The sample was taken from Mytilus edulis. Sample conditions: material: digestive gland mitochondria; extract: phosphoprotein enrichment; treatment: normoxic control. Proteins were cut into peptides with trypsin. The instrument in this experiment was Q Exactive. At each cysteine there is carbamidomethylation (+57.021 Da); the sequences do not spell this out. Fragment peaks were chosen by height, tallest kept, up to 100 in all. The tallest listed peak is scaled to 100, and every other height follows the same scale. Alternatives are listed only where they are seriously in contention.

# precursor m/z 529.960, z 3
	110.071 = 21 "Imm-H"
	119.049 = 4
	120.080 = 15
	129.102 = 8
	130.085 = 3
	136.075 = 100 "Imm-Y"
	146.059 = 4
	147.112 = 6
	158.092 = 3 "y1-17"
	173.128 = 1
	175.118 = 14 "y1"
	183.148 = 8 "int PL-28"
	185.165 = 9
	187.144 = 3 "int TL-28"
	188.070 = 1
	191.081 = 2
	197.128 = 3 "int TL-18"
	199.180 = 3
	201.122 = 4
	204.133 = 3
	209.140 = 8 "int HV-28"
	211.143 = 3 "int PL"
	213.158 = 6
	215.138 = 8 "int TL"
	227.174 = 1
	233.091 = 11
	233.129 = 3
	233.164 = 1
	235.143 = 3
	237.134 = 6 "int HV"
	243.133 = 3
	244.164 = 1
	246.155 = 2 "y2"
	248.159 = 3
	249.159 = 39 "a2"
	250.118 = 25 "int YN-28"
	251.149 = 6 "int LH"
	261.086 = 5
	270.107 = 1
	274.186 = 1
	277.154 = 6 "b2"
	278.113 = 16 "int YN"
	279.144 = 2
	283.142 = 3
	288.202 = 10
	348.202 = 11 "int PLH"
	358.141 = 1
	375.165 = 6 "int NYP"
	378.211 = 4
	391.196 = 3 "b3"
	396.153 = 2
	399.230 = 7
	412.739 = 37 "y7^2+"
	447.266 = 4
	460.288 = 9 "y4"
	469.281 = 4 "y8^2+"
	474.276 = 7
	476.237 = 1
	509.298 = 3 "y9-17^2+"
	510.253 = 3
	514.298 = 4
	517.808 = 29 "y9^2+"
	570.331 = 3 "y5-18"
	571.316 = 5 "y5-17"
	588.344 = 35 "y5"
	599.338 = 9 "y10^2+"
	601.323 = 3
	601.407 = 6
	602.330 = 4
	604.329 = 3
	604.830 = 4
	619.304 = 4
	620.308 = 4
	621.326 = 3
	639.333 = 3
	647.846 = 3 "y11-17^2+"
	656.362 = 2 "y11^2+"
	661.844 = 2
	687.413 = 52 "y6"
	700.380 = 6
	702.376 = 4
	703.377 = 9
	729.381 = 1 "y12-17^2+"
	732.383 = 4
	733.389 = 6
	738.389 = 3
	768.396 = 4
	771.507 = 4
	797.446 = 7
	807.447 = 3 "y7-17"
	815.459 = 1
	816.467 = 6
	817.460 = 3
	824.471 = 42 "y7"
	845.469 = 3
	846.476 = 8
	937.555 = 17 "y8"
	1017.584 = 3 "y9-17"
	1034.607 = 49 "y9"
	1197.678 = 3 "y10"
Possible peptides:
#1 LYNYPLHVQTLAR (near certain, 99%)
Formula: C74H114N20O19; Monoisotopic mass: 1586.8569 Da; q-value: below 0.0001; Precursor neutral mass: 1586.858 Da; Residues the ladder does not order: L1-Y2, T10-L11